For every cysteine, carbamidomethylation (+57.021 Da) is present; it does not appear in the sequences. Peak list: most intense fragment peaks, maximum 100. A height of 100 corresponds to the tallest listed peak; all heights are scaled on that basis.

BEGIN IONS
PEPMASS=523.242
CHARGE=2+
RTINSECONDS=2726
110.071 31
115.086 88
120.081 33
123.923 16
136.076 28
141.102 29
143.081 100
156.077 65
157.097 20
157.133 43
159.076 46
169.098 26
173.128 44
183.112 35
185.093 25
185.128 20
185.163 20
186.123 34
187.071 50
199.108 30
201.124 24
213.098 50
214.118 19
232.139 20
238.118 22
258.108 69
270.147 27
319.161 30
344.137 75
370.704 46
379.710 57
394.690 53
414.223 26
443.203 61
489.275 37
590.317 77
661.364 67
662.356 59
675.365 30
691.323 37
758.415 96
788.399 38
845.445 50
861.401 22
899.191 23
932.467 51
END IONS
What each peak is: y1 +H = 156.077, y2 +G = 213.098, y3 +M = 344.137, y4 +V = 443.203, y6 +TF = 691.323, y7^2+ +P = 394.690, b2 +AA = 143.081, b3 +D = 258.108, a2 = 115.086, Imm-H = 110.071, Imm-F = 120.081
Best hit: AADPTFVMGH, 0.99
Modified residues: none
Calculated monoisotopic mass: 1044.4699 Da
Explained intensity: 34%
From protein: Tetratricopeptide repeat protein 38 (TTC38, Q5R3I4)
Protein positions: 59-68
Observed mass: 1044.469 Da
Specificity: one end was not made by the enzyme

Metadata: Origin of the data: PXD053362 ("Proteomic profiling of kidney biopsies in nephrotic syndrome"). The sample derives from Homo sapiens. Kidney biopsies from children and adults with idiopathic nephrotic syndrome, classified as minimal change disease or focal segmental glomerulosclerosis across three age groups, were laser-microdissected into glomeruli and tubulointerstitium and analysed by label-free proteomics. The aim was to find proteomic patterns related to histological pattern and age. Sample conditions: material: laser-microdissected kidney biopsy tissue (FFPE); clinical group: idiopathic nephrotic syndrome. The proteins had been digested by trypsin. The mass spectrometer used was Orbitrap Exploris 480, with HCD as the fragmentation method.